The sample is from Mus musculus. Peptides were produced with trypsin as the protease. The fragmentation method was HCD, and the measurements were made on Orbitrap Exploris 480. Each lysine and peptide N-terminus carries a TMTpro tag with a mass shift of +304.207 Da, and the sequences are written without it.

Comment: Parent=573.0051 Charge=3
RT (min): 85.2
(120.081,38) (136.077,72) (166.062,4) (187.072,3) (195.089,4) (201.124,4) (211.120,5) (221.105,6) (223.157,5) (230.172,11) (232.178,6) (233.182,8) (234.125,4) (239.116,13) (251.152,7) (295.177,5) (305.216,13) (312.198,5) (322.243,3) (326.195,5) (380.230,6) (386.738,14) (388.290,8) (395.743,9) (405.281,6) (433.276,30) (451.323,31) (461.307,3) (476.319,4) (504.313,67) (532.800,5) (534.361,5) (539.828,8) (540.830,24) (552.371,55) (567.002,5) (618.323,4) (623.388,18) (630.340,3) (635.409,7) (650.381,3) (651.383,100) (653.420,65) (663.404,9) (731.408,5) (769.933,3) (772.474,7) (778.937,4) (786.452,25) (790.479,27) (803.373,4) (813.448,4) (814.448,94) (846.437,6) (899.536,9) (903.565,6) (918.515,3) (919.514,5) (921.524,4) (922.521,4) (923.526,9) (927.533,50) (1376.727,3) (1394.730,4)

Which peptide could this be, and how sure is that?
- QAFYLHTTK (0.99)

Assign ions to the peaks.
451.323: y1, 552.371: y2, 653.420: y3, 790.479: y4, 395.743: y4^2, 903.565: y5, 433.276: b1, 504.313: b2, 651.383: b3, 814.448: b4, 927.533: b5, 532.800: b6^2, 534.361: y2-18, 635.409: y3-18, 772.474: y4-18, 386.738: y4-18^2, 405.281: a1, 476.319: a2, 623.388: a3, 786.452: a4, 899.536: a5, 567.002: precursor-18^3, 211.120: internal HT-28, 221.105: internal HT-18, 223.157: internal LH-28, 239.116: internal HT, 251.152: internal LH, 120.081: Imm-F, 136.077: Imm-Y, 305.216: intact tag